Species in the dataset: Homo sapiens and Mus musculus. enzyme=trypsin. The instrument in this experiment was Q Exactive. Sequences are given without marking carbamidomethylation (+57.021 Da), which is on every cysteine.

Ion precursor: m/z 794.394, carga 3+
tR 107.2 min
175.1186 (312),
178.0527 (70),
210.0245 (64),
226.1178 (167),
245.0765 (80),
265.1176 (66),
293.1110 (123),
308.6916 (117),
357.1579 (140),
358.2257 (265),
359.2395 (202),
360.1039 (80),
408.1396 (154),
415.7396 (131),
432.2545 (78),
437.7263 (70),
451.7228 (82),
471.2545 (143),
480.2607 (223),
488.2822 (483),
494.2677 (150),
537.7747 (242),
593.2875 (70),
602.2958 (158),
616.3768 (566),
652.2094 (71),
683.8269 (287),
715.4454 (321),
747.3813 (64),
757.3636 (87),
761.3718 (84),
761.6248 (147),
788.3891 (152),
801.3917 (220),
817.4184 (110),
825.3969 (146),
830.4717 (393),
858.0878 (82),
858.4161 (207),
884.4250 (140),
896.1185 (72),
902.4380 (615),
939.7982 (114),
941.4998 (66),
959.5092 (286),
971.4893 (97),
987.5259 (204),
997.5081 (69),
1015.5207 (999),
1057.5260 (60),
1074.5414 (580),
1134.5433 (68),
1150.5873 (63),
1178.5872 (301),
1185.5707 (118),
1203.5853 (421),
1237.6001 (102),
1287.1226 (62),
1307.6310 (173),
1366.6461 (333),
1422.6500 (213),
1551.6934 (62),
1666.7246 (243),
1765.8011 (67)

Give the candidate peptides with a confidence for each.
LGLMRDDTIYEDEDVKEAIR 99%

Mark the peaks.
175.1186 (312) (y1),
178.0527 (70) (none),
210.0245 (64) (none),
226.1178 (167) (none),
245.0765 (80) (int. ED),
265.1176 (66) (int. YE-CO),
293.1110 (123) (int. YE),
308.6916 (117) (y5++),
357.1579 (140) (none),
358.2257 (265) (y6++),
359.2395 (202) (y3),
360.1039 (80) (int. DED),
408.1396 (154) (int. YED),
415.7396 (131) (y7++),
432.2545 (78) (none),
437.7263 (70) (none),
451.7228 (82) (b8++),
471.2545 (143) (y4-NH3),
480.2607 (223) (y8++),
488.2822 (483) (y4),
494.2677 (150) (none),
537.7747 (242) (y9++),
593.2875 (70) (y10-H2O++),
602.2958 (158) (y10++),
616.3768 (566) (y5),
652.2094 (71) (none),
683.8269 (287) (y11++),
715.4454 (321) (y6),
747.3813 (64) (none),
757.3636 (87) (none),
761.3718 (84) (none),
761.6248 (147) (none),
788.3891 (152) (precursor-H2O+++),
801.3917 (220) (b7),
817.4184 (110) (none),
825.3969 (146) (none),
830.4717 (393) (y7),
858.0878 (82) (none),
858.4161 (207) (none),
884.4250 (140) (b8-H2O),
896.1185 (72) (none),
902.4380 (615) (b8),
939.7982 (114) (none),
941.4998 (66) (y8-H2O),
959.5092 (286) (y8),
971.4893 (97) (none),
987.5259 (204) (a9),
997.5081 (69) (b9-H2O),
1015.5207 (999) (b9),
1057.5260 (60) (none),
1074.5414 (580) (y9),
1134.5433 (68) (y19++),
1150.5873 (63) (a10),
1178.5872 (301) (b10),
1185.5707 (118) (y10-H2O),
1203.5853 (421) (y10),
1237.6001 (102) (none),
1287.1226 (62) (none),
1307.6310 (173) (b11),
1366.6461 (333) (y11),
1422.6500 (213) (b12),
1551.6934 (62) (b13),
1666.7246 (243) (b14),
1765.8011 (67) (b15)